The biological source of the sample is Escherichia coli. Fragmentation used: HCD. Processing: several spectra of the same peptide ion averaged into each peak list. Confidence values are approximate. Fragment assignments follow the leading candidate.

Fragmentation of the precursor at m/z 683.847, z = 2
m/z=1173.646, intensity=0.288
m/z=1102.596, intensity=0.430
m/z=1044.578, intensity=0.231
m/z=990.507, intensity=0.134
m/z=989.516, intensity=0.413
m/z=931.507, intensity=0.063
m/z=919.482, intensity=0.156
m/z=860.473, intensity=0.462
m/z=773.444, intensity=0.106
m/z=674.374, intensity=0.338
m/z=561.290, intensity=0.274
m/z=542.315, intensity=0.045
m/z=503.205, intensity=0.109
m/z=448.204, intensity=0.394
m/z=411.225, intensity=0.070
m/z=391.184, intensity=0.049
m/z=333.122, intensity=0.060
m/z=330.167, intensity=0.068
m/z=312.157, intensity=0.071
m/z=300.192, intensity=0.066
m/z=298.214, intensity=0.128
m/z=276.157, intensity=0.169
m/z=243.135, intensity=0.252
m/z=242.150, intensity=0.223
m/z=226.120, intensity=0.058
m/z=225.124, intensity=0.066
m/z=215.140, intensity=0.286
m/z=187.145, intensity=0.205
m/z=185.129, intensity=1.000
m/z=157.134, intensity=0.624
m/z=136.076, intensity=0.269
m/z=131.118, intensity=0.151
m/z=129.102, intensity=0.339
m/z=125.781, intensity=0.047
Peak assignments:
* 157.134 = a2
* 185.129 = b2
* 276.157 = y2
* 298.214 = b3
* 300.192 = internal SVL
* 391.184 = y3
* 448.204 = y4
* 561.290 = y5
* 674.374 = y6
* 773.444 = y7
* 860.473 = y8
Likeliest peptide: IALE[+79.9663]SVLLGDKE (99%)
Molecular formula: C57H100N13O23P | Calculated monoisotopic mass: 1365.6793 Da | Backbone bonds with an ion: 9 of 11 | Species: Escherichia coli